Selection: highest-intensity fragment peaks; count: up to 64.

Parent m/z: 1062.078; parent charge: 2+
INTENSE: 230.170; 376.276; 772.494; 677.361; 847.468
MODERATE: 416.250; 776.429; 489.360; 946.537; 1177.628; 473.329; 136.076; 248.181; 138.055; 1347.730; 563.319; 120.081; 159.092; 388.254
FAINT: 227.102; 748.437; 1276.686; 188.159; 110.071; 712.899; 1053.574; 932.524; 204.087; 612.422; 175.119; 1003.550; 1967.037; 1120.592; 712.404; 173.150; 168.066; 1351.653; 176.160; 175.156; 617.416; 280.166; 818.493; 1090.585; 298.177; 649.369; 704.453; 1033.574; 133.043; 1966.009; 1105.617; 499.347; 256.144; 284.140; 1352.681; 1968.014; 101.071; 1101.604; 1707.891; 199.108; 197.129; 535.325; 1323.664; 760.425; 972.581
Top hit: (+229.16)-WFNVAVGSTC(+57.02)PWLK(+229.16)
Confidence in the match: confident, 99%
Chemical formula: C95[13C]8H153N21[15N]2O23S | Calculated mass: 2122.1439 Da | Matched intensity: 67% | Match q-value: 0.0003
Peak identities: 376.276 (y1), 489.360 (y2), 772.494 (y4), 932.524 (y5), 1033.574 (y6), 1120.592 (y7), 1177.628 (y8), 1276.686 (y9), 1347.730 (y10), 416.250 (b1), 563.319 (b2), 677.361 (b3), 776.429 (b4), 847.468 (b5), 946.537 (b6), 1003.550 (b7), 1090.585 (b8), 388.254 (a1), 535.325 (a2), 649.369 (a3), 748.437 (a4), 1053.574 (precursor-NH3++), 256.144 (PW-CO internal), 284.140 (PW internal), 120.081 (imm. F), 133.043 (imm. C(cam)), 159.092 (imm. W), 230.170 (cleaved tag)

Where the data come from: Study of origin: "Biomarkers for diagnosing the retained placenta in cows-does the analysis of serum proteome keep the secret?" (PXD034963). The sample derives from Bos taurus. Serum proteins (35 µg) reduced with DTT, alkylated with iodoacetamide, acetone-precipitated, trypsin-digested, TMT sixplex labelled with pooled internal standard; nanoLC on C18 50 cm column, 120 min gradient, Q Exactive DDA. Experimental condition: material: serum; time: 12-24 h after calving; mixed groups: retained placenta and physiologic puerperium samples plus pooled internal standard. The proteins had been digested by trypsin. The instrument in this experiment was Q Exactive.